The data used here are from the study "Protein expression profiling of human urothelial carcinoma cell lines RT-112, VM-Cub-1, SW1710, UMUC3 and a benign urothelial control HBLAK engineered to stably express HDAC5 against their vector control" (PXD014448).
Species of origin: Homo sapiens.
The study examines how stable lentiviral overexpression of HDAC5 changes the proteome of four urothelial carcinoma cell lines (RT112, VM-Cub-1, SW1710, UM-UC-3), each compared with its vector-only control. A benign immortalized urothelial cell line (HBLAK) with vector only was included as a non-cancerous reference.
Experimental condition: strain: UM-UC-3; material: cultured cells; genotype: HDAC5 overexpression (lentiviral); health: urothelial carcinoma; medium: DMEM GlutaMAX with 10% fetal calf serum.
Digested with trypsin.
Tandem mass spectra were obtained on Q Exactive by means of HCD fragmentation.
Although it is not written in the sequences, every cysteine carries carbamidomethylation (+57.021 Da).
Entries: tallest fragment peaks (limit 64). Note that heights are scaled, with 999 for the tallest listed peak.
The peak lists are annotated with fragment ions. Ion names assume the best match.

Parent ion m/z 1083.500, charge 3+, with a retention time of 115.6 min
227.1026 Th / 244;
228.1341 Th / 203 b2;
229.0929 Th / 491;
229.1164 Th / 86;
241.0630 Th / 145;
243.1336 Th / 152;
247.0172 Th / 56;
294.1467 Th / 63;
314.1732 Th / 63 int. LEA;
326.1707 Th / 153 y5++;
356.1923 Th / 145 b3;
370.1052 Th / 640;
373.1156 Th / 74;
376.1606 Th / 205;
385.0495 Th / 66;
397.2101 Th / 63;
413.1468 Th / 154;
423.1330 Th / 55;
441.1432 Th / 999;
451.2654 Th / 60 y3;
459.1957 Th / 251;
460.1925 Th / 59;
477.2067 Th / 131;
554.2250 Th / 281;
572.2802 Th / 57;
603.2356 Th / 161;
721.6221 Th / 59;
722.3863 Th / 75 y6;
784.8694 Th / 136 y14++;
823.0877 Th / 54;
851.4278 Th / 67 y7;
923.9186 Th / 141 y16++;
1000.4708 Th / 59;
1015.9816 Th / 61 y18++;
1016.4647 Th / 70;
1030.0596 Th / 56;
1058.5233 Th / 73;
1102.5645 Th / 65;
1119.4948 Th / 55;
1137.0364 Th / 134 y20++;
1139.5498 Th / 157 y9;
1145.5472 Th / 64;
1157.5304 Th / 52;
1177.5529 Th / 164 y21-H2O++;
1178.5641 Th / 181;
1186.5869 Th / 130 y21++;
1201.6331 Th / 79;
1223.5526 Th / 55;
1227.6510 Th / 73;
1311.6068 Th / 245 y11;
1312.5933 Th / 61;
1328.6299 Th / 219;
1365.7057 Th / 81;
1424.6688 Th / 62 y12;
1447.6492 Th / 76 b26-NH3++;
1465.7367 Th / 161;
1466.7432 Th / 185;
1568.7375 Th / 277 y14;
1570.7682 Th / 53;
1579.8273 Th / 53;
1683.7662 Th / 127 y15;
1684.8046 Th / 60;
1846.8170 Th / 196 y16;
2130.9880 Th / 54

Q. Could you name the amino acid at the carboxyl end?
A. R = arginine.

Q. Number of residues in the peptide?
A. Length: 28 residues.

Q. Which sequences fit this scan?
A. NLQTCMEVLEALYDGSLGDCKEAAEIYR
ID confidence: 99%

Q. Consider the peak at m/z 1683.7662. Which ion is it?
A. The peak at m/z 1683.7662 comes from y15, that is, the last 15 residues (DGSLGDCKEAAEIYR), charge 1+.

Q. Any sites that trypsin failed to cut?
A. 1 left uncut: after K21.

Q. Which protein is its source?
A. N-alpha-acetyltransferase 15, NatA auxiliary subunit (NAA15, Q9BXJ9), residues 798 to 825.